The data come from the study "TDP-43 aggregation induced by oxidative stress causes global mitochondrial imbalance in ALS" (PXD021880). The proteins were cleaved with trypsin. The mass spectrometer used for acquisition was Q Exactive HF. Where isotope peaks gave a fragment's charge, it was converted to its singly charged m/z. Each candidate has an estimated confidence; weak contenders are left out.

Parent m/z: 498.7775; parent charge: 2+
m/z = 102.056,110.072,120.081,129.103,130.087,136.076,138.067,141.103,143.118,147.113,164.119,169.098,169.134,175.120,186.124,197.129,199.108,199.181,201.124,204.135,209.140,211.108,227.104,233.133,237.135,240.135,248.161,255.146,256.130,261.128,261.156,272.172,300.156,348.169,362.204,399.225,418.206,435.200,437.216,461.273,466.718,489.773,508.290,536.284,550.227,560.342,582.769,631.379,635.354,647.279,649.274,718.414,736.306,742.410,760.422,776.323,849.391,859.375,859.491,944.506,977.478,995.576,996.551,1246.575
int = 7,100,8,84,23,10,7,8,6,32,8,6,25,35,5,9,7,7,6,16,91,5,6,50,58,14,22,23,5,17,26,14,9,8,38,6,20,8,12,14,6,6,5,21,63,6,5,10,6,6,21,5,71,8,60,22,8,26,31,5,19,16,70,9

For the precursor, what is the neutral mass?
Take the m/z, subtract 1.00728, multiply what remains by 2, and you get 995.540 Da.

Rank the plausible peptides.
HVEAVVTGGK
Assignment confidence: 99%
Also possible: n/a

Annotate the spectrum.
{"imm(H)": 110.07, "a2": 209.14, "y1-H2O": 129.10, "prec": 996.55, "y8": 760.42, "b2": 237.14, "y4": 362.20, "y1": 147.11, "y9": 859.49, "y3": 261.16, "y1-NH3": 130.09, "b5": 536.28, "y2": 204.14, "y5": 461.27, "b4": 437.22, "y7": 631.38, "int(VEA)": 300.16, "b3-H2O": 348.17, "y8-H2O": 742.41, "imm(E)": 102.06, "int(VEAV)": 399.23, "int(VT)": 201.12, "prec-H2O²⁺": 489.77, "y6": 560.34, "b6": 635.35, "a5": 508.29, "y2-H2O": 186.12}

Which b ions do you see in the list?
b2, b4, b5 and b6.

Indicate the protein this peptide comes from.
TATA box-binding protein-associated factor RNA polymerase I subunit A (Taf1a, P97357), residues 37 to 46.

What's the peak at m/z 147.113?
m/z 147.113 is labelled y1, which refers to the last residue (K), charge 1+.